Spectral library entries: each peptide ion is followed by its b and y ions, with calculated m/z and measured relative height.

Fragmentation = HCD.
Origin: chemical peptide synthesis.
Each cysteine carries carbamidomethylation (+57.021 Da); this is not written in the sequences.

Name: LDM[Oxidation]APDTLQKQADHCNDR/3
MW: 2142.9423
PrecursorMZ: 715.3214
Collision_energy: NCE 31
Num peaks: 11
175.119 36 y1
229.118 29 b2
376.154 45 b3
447.191 8 b4
564.219 6 y4
701.278 41 y5
849.387 100 y14^2
884.905 23 y15^2
887.342 10 y7
1015.401 11 y8
1143.496 7 y9

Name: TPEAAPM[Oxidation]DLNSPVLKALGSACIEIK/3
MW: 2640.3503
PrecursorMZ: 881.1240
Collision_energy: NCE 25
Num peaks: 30
147.113 4 y1
199.108 11 b2
260.197 8 y2
328.150 14 b3
389.239 3 y3
399.187 20 b4
470.225 50 b5
595.334 5 y11^2
651.876 6 y12^2
749.937 5 y14^2
793.453 3 y15^2
820.423 4 y7
826.422 13 b16^2
829.340 2 b8
850.474 6 y16^2
877.445 17 y8
882.964 8 b17^2
907.016 11 y17^2
964.530 6 y18^2
990.509 10 b20^2
990.529 10 y9
1061.566 14 y10
1086.574 100 y20^2
1122.092 27 y21^2
1143.499 4 b11
1157.611 16 y22^2
1189.661 3 y11
1191.588 5 b23^2
1222.132 7 y23^2
1302.745 3 y12

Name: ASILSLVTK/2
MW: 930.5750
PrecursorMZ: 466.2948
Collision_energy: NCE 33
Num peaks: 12
147.113 7 y1
159.076 16 b2
248.160 35 y2
272.160 5 b3
330.718 1 y6^2
347.229 18 y3
387.260 2 y7^2
460.313 10 y4
547.345 69 y5
660.429 100 y6
773.513 27 y7
860.545 11 y8

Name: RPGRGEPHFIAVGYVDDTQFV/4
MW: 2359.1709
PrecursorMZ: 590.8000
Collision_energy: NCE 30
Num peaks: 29
118.086 12 y1
265.155 57 y2
296.491 2 b8^3
327.178 4 b6^2
345.514 10 b9^3
383.209 10 b10^3
393.213 2 y3
406.888 20 b11^3
439.911 5 b12^3
444.233 16 b8^2
458.918 32 b13^3
513.272 15 b14^3
517.768 16 b9^2
546.295 6 b15^3
574.310 18 b10^2
584.637 22 b16^3
609.828 43 b11^2
622.980 29 b17^3
653.348 2 b6
656.662 27 b18^3
659.362 32 b12^2
687.873 82 b13^2
699.348 2 b19^3
769.405 100 b14^2
818.939 37 b15^2
876.452 20 b16^2
933.966 30 b17^2
984.490 6 b18^2
1048.519 4 b19^2

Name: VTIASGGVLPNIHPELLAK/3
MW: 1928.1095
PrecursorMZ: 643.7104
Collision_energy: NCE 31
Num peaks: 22
147.113 21 y1
201.123 54 b2
218.150 14 y2
314.207 12 b3
331.234 6 y3
385.245 14 b4
566.330 82 y10^2
622.872 44 y11^2
670.413 36 y6
672.406 6 y12^2
700.917 17 y13^2
729.427 31 y14^2
772.943 51 y15^2
799.949 6 b16^2
807.472 17 y7
808.462 46 y16^2
856.491 5 b17^2
865.004 12 y17^2
920.556 6 y8
1034.599 5 y9
1131.652 100 y10
1244.736 13 y11

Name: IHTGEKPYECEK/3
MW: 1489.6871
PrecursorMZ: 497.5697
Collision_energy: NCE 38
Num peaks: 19
147.113 14 y1
251.150 72 b2
276.155 7 y2
352.198 8 b3
409.219 2 b4
413.176 31 y6^2
436.186 35 y3
477.223 8 y7^2
538.262 5 b5
565.229 28 y4
570.255 5 y9^2
620.779 20 y10^2
689.309 3 y11^2
728.292 42 y5
825.345 100 y6
953.440 9 y7
1082.482 1 y8
1139.504 4 y9
1240.551 1 y10

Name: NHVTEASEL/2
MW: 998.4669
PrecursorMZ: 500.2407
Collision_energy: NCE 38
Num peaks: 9
132.102 58 y1
252.109 100 b2
351.178 69 b3
452.225 15 b4
548.256 2 y5
581.268 23 b5
652.305 14 b6
739.337 7 b7
868.380 2 b8

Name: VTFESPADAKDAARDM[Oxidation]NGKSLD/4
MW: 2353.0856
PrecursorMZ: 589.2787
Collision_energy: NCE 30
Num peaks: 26
134.045 22 y1
201.123 69 b2
247.129 10 y2
334.161 2 y3
462.256 2 y4
477.234 2 b4
503.244 11 y14^3
519.277 7 y5
541.586 3 y15^3
561.764 2 y10^2
565.265 7 y16^3
581.275 2 b11^2
597.283 10 y11^2
597.616 76 y17^3
626.627 100 y18^3
654.796 16 y12^2
669.641 43 y19^3
718.664 65 y20^3
718.844 8 y13^2
752.346 25 y21^3
754.362 15 y14^2
811.876 8 y15^2
847.394 7 y16^2
895.921 39 y17^2
939.437 29 y18^2
1003.958 12 y19^2

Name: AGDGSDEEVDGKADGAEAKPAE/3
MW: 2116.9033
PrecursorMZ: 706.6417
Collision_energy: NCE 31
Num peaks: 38
129.066 27 b2
148.060 4 y1
219.098 6 y2
244.093 25 b3
301.114 9 b4
316.150 100 y3
322.666 1 y6^2
388.146 6 b5
444.245 11 y4
503.173 5 b6
515.282 12 y5
543.775 3 y11^2
572.286 18 y12^2
629.799 21 y13^2
632.216 2 b7
644.325 9 y6
673.771 2 b14^2
679.333 18 y14^2
715.362 4 y7
743.855 14 y15^2
761.258 3 b8
772.384 10 y8
808.376 12 y16^2
860.327 2 b9
865.889 15 y17^2
887.411 7 y9
909.405 9 y18^2
937.916 11 y19^2
958.448 9 y10
975.354 1 b10
995.430 6 y20^2
1023.940 4 y21^2
1086.543 1 y11
1143.564 3 y12
1160.470 1 b12
1258.591 3 y13
1346.534 1 b14
1357.659 1 y14

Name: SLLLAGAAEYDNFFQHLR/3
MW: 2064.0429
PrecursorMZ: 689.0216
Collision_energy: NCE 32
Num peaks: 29
175.119 18 y1
201.123 100 b2
288.203 21 y2
314.207 69 b3
350.698 1 y5^2
425.262 31 y3
427.292 9 b4
481.254 4 y7^2
498.329 3 b5
538.767 4 y8^2
553.320 26 y4
620.299 14 y9^2
684.820 12 y10^2
700.389 34 y5
720.339 19 y11^2
755.857 8 y12^2
784.368 32 y13^2
819.887 40 y14^2
847.457 20 y6
876.429 16 y15^2
932.971 5 y16^2
961.500 29 y7
1076.527 38 y8
1239.591 41 y9
1368.633 20 y10
1439.670 12 y11
1510.707 1 y12
1567.729 3 y13
1638.766 2 y14

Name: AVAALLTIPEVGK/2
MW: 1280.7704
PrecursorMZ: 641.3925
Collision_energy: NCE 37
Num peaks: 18
147.113 2 y1
171.113 41 b2
204.134 12 y2
242.150 55 b3
303.203 29 y3
313.187 27 b4
321.695 1 y6^2
426.271 8 b5
432.245 4 y4
529.298 100 y5
539.355 1 b6
640.403 1 b7
642.382 10 y6
743.430 13 y7
856.514 11 y8
969.598 3 y9
1040.635 1 y10
1111.672 1 y11

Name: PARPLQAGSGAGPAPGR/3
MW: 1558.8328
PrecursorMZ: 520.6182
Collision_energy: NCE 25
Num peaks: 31
169.097 5 b2
175.119 12 y1
249.145 49 y5^2
277.656 41 y6^2
325.198 6 b3
329.193 25 y3
332.200 23 b6^2
341.685 6 y8^2
367.719 27 b7^2
396.230 25 b8^2
400.230 7 y4
439.746 30 b9^2
449.230 7 y11^2
468.257 46 b10^2
497.283 83 y5
503.775 45 b11^2
532.286 42 b12^2
554.305 100 y6
616.331 8 b14^2
625.342 33 y7
663.394 12 b6
682.363 28 y8
734.431 10 b7
769.395 14 y9
791.452 14 b8
826.417 12 y10
878.484 7 b9
897.454 13 y11
935.506 16 b10
1006.543 16 b11
1063.564 17 b12

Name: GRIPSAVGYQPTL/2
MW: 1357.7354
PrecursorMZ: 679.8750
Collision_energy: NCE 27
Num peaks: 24
132.102 1 y1
214.130 2 b2
233.150 11 y2
327.214 5 b3
330.202 89 y3
341.206 1 b7^2
369.716 3 b8^2
424.267 1 b4
451.248 7 b9^2
458.261 4 y4
511.299 2 b5
515.277 6 b10^2
563.804 3 b11^2
582.336 5 b6
614.328 3 b12^2
678.346 1 y6
681.404 19 b7
738.426 11 b8
777.414 1 y7
901.489 18 b9
1029.548 100 b10
1032.536 1 y10
1145.620 1 y11
1227.648 1 b12

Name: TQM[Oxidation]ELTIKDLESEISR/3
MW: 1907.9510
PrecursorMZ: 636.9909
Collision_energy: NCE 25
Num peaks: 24
175.119 1 y1
230.114 21 b2
262.151 1 y2
375.235 3 y3
377.149 1 b3
504.278 1 y4
506.192 1 b4
538.768 13 b9^2
538.783 13 y9^2
591.310 13 y5
595.310 7 b10^2
595.325 7 y10^2
645.849 14 y11^2
659.832 4 b11^2
702.391 11 y12^2
720.352 14 y6
766.912 15 y13^2
767.869 1 b13^2
833.436 8 y7
840.430 100 y14^2
904.459 1 y15^2
948.463 6 y8
1076.529 3 b9
1076.558 3 y9